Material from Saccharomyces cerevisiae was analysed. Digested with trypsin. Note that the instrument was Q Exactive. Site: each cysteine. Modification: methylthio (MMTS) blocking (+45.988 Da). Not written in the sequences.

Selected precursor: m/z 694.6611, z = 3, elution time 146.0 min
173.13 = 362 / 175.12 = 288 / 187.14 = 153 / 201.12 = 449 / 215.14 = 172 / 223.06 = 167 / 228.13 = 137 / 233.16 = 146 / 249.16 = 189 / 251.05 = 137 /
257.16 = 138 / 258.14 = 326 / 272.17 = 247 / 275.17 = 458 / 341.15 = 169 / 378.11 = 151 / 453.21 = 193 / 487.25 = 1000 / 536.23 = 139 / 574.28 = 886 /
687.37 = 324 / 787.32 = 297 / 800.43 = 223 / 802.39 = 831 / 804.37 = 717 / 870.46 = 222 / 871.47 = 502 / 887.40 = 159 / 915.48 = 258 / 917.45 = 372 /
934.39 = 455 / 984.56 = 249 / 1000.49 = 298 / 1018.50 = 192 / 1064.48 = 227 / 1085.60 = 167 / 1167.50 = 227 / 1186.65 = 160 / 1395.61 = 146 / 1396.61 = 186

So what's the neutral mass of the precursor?
2080.961 Da, calculated as (m/z − 1.00728) × 3.

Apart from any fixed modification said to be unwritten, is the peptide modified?
No modifications to list.

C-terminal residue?
Lysine, written K.

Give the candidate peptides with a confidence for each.
LYGHGFEITCLDISPDQK
Estimated probability: 0.99

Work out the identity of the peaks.
275.17 [y2], 487.25 [y4], 574.28 [y5], 687.37 [y6], 802.39 [y7], 915.48 [y8], 1064.48 [y9], 804.37 [b7], 917.45 [b8], 1018.50 [b9], 1167.50 [b10], 1395.61 [b12], 257.16 [y2-H2O], 258.14 [y2-NH3], 1000.49 [b9-H2O], 249.16 [a2], 173.13 [internal IS-CO], 187.14 [internal IT-CO], 201.12 [internal IS], 215.14 [internal IT], 223.06 [internal TC-CO], 251.05 [internal TC], 341.15 [internal PDQ], 378.11 [internal CLD], 1396.61 [b12 M+1]